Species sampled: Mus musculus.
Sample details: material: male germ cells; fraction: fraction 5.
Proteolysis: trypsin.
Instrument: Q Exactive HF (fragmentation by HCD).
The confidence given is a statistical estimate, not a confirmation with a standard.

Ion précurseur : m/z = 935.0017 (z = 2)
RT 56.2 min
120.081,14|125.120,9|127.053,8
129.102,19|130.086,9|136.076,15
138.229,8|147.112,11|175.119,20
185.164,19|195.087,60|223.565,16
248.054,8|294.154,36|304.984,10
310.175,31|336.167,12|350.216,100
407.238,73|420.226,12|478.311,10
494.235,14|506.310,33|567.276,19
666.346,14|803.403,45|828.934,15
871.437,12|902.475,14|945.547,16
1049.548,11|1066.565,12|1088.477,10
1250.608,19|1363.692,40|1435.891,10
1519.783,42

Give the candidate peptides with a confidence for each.
VIHGVINSFVHVEQYK
Confidence: 0.99

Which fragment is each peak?
120.081,imm F
129.102,y1-H2O
130.086,y1-NH3
136.076,imm Y
147.112,y1
185.164,a2
195.087,internal HG
294.154,internal HGV
310.175,y2
350.216,b3
407.238,b4
420.226,y3-H2O
478.311,a5
494.235,internal HVEQ
506.310,b5
567.276,y4
666.346,y5
803.403,y6
828.934,y14++
902.475,y7
1049.548,y8
1250.608,y10
1363.692,y11
1519.783,y13

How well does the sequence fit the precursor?
From the calculated m/z, 935.0045, an error of -3.0 ppm follows.

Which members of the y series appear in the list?
y1, y2, y4, y5, y6, y7, y8, y10, y11, y13 and y14.

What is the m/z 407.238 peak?
Identity of m/z 407.238: b4 - the first 4 residues (VIHG), charge 1+.

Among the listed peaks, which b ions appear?
b3, b4 and b5.